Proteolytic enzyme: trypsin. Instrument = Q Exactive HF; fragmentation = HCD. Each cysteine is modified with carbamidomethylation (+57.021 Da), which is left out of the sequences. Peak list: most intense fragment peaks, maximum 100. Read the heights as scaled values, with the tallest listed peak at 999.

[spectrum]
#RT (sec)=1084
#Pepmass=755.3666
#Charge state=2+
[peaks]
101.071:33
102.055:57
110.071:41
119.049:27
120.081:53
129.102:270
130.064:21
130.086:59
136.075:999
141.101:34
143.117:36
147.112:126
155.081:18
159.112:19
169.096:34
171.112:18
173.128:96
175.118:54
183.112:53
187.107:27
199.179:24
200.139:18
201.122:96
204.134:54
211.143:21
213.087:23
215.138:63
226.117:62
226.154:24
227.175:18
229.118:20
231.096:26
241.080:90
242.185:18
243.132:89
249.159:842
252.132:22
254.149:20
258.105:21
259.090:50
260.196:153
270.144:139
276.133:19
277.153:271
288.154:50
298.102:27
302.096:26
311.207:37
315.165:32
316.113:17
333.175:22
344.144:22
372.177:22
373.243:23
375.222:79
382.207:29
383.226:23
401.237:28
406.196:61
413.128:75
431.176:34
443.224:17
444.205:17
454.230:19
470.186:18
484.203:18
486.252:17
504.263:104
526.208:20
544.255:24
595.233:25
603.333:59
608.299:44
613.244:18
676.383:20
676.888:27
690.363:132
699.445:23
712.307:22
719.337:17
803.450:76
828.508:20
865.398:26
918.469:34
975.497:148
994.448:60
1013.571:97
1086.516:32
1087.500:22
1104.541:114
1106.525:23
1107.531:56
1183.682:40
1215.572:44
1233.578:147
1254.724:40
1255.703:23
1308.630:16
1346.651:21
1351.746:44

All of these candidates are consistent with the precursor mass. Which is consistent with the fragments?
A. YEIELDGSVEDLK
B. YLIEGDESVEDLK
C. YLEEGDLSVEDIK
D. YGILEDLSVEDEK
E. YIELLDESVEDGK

C, which is YLEEGDLSVEDIK. Tally of matched b and y ions: 10 for A, 9 for B, 14 for C, 2 for D and 7 for E.

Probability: 0.99
Fragment assignments: {"147.112": "y1+", "260.196": "y2+", "375.222": "y3+", "504.263": "y4+", "603.333": "y5+", "690.363": "y6+", "803.450": "y7+", "918.469": "y8+", "975.497": "y9+", "1104.541": "y10+", "1233.578": "y11+", "1346.651": "y12+", "277.153": "b2+", "406.196": "b3+", "129.102": "y1-H2O+", "130.086": "y1-NH3+", "242.185": "y2-H2O+", "486.252": "y4-H2O+", "1086.516": "y10-H2O+", "1087.500": "y10-NH3+", "544.255": "y10-NH3++", "1215.572": "y11-H2O+", "249.159": "a2+", "159.112": "int SV-CO", "169.096": "int SV-H2O", "173.128": "int LS-CO", "183.112": "int LS-H2O", "187.107": "int SV", "201.122": "int LS", "215.138": "int LE-CO", "229.118": "int DL", "231.096": "int EE-CO", "241.080": "int EE-H2O", "243.132": "int LE", "259.090": "int EE", "298.102": "int EEG-H2O", "302.096": "int EGD", "316.113": "int EEG", "344.144": "int VED", "372.177": "int LEE", "431.176": "int SVED", "102.055": "imm. E", "136.075": "imm. Y"}